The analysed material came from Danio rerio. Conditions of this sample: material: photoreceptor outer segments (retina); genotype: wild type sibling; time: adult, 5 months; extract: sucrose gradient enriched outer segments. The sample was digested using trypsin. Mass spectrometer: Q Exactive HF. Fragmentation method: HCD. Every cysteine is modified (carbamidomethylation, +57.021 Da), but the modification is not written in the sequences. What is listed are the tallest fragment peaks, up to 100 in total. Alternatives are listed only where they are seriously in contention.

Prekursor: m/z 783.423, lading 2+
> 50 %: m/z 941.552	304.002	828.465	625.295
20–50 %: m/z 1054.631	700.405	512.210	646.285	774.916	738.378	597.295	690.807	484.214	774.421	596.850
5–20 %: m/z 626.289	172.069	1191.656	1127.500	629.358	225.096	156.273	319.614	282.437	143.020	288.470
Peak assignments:
y8 700.405
y9 828.465
y10 941.552
y11 1054.631
b5 512.210
b6 625.295
b7 738.378
a5 484.214
a6 597.295
precursor-18^2 774.421
precursor-17^2 774.916
int. SH 225.096
Interpretation: DATSHLIQAGGLGGLR
Probability: 0.90
Competing matches: none found
Molecular formula: C66H112N22O22
Monoisotopic mass: 1564.8322 Da
Intensity explained: 61%
Organism: Danio rerio
Precursor neutral mass: 1564.831 Da
Order not shown by the fragments: D1-H5, A9-R16